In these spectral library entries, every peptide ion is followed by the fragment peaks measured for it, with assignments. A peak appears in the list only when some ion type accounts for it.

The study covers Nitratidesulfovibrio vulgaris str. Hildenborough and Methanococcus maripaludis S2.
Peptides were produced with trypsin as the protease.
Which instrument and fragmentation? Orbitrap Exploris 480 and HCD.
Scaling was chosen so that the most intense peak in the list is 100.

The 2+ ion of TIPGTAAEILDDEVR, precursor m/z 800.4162
155.08 7 int PG
175.12 4 y1
187.14 24 a2
215.14 6 b2
238.12 3 int PGT-H2O
256.13 11 int PGT
274.19 7 y2
327.17 9 int PGTA
398.20 7 int PGTAA
403.23 4 y3
518.26 7 y4
527.25 11 int PGTAAE
633.28 11 y5
684.35 23 y13-H2O^2+
693.35 100 y13^2+
746.37 22 y6
859.45 21 y7
988.50 21 y8
1059.53 27 y9
1130.57 14 y10
1231.62 7 y11
1288.64 11 y12
1385.69 25 y13
P(correct): 99%

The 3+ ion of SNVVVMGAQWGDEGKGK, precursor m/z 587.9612
129.10 16 y1-H2O
185.06 11 b2-NH3
202.08 100 b2
204.14 12 y2
301.15 35 b3
518.29 12 y5
566.77 19 y11^2+
632.30 29 y12^2+
681.83 27 y13^2+
690.35 36 y7
731.37 17 y14^2+
876.42 38 y8
987.46 11 y9-NH3
1004.49 14 y9
1132.54 33 y11
1263.58 23 y12
P(correct): 99%